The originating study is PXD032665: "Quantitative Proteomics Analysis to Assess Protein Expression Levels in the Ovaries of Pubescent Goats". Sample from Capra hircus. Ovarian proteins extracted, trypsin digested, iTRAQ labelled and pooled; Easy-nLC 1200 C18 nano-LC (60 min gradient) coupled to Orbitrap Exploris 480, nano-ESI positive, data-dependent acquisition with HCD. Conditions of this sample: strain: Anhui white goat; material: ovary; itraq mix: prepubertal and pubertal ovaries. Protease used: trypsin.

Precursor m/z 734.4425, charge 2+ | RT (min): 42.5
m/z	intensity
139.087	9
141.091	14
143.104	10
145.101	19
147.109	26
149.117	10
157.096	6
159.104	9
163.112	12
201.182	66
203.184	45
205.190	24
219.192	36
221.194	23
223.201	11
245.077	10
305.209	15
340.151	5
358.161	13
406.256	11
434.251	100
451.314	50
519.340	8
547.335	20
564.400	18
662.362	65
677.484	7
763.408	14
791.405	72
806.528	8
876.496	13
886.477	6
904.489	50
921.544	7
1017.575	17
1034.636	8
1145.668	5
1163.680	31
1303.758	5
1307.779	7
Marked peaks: b1 (434.251); b4 (791.405); b3 (662.362); y1 (451.314); b5 (904.489); b2 (547.335); y2 (564.400); b6 (1017.575); tag ion (305.209); a4 (763.408); internal IDE (358.161); a5 (876.496); a1 (406.256); internal DE (245.077); y4 (806.528); y6 (1034.636); a2 (519.340); y3 (677.484); y5 (921.544); b5-H2O (886.477); internal IDE-H2O (340.151)
Rank 1: [+304.2054]-EIDELIK[+304.2054]
Confidence in the match: likely, 65%
Other candidates: [+304.2054]-ELDELLK[+304.2054] [long shot, 35%]
Leucine and isoleucine cannot be told apart here.